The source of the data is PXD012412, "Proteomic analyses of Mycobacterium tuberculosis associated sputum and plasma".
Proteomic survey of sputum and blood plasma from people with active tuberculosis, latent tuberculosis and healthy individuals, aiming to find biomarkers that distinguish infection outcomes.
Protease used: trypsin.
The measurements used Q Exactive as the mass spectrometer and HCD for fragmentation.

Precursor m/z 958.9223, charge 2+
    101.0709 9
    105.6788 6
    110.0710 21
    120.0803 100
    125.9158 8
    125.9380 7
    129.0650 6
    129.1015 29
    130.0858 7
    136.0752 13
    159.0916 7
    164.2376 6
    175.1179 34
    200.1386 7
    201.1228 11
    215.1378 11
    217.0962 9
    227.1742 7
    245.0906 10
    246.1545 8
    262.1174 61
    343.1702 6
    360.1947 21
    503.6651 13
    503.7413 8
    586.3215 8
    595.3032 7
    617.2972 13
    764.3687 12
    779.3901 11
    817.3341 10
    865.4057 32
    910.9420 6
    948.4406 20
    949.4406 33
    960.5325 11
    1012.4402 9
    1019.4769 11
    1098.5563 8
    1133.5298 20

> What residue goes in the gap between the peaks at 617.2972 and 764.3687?
Subtraction gives 147.0715, which matches the residue mass of phenylalanine (F) (147.0684).

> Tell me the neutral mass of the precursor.
Multiplying (m/z − 1.00728) by 2 gives a neutral mass of 1915.830 Da.

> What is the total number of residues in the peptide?
16 amino acid residues.

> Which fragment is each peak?
175.12 = y1 +R; 246.15 = y2 +A; 360.19 = y3 +N; 617.30 = y5 +QE; 764.37 = y6 +F; 865.41 = y7 +T; 1012.44 = y8 +M(+15.99); 262.12 = b2 +FN; 343.17 = y3-17; 1133.53 = y10-64; 245.09 = b2-17; 817.33 = b7-17; 101.07 = immonium Q; 120.08 = immonium F

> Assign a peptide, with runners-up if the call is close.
{"FNLDTENAM(+15.99)TFQENAR": "99%"}

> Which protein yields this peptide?
Integrin alpha-M (ITGAM, P11215, Homo sapiens), residues 17 to 32.